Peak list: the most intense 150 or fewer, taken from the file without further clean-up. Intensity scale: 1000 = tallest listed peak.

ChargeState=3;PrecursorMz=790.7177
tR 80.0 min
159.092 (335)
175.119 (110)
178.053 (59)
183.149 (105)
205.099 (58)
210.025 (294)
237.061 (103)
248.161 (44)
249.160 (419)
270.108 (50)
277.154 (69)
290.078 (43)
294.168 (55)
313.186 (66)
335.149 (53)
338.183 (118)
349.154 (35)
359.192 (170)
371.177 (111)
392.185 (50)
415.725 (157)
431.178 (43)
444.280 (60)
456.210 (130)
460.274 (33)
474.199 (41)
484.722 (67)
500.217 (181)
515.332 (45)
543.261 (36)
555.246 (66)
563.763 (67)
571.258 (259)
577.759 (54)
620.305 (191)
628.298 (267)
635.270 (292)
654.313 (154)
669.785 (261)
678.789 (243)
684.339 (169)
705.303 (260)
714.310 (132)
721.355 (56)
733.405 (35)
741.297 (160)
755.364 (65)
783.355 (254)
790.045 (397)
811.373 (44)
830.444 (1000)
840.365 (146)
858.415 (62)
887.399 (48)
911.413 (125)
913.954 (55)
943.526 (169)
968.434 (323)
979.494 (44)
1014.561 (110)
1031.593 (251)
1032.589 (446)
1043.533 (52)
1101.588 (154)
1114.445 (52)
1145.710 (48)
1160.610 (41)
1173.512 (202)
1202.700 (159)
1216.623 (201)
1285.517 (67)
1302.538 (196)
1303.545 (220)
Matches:
  HRTC(+57.02)VEQGWDSALPIC(+57.02)EALK (confident, 99%)
Elemental formula: C101H160N30O32S2
Matched intensity: 51%
Bonds covered: 13 of 19
Neutral mass: 2369.131 Da
Stretches of unproven order: H1-R2, T3-C4, P14-I15, E17-K20
What each peak is: y4 at 460.274; y5 at 620.305; y7 at 830.444; y7²⁺ at 415.725; y8 at 943.526; y9 at 1014.561; y10 at 1101.588; y11 at 1216.623; b2 at 294.168; b4 at 555.246; b5 at 654.313; b6 at 783.355; b6²⁺ at 392.185; b7 at 911.413; b7²⁺ at 456.210; b8 at 968.434; b8²⁺ at 484.722; b9²⁺ at 577.759; b10²⁺ at 635.270; b11²⁺ at 678.789; b12²⁺ at 714.310; y13-H2O²⁺ at 721.355; b11-H2O²⁺ at 669.785; b12-H2O²⁺ at 705.303; a6 at 755.364; internal C(+57.02)E at 290.078; internal PIC(+57.02) at 371.177; internal IC(+57.02)EA at 474.199; internal PIC(+57.02)E at 500.217; internal PIC(+57.02)EAL at 684.339; imm W at 159.092

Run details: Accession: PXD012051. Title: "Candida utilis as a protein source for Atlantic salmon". Organism of origin: Salmo salar. Sample conditions: material: blood plasma. The protein sample was treated with trypsin for digestion. Run on Q Exactive.